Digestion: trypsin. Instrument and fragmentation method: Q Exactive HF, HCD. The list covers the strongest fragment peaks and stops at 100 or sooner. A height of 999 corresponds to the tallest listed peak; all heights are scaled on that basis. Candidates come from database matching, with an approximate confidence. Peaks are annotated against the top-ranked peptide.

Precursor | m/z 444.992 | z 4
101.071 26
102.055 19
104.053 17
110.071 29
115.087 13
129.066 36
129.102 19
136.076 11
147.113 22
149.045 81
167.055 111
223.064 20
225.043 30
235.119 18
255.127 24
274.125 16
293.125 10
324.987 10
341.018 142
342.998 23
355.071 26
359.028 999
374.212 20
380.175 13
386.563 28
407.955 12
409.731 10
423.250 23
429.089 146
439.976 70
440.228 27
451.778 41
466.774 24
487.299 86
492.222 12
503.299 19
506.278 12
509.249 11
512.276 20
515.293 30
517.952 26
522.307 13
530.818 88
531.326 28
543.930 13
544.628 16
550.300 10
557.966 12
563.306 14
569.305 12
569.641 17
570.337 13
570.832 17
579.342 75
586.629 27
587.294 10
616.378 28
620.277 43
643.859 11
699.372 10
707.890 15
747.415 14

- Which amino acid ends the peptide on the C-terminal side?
  The residue is lysine (K).

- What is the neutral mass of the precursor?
  Mass (neutral) 1775.939 Da, computed as (m/z − 1.00728) × 4.

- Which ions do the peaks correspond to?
  101.071 (a2) | 102.055 (imm E) | 110.071 (imm H) | 129.066 (b2) | 129.102 (y1-18) | 147.113 (y1) | 386.563 (y10^3+) | 451.778 (y7^2+) | 487.299 (y8^2+) | 492.222 (b5) | 517.952 (y13^3+) | 522.307 (y9-17^2+) | 530.818 (y9^2+) | 550.300 (y14^3+) | 569.305 (y15^3+) | 569.641 (y15^3+ isotope) | 570.832 (y10-17^2+) | 579.342 (y10^2+) | 620.277 (b6) | 699.372 (y12-17^2+) | 707.890 (y12^2+)

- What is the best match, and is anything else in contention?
  AGPHEQPSATTLQRRK
Reliability: 99%

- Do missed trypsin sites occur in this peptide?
  Yes, 2: after R14 and R15.

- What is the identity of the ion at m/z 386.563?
  Peak m/z 386.563 -> y10^3+: the last 10 residues (PSATTLQRRK), charge 3+.

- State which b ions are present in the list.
  b2, b5 and b6.

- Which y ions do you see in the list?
  y1, y7, y8, y9, y10, y12, y13, y14 and y15.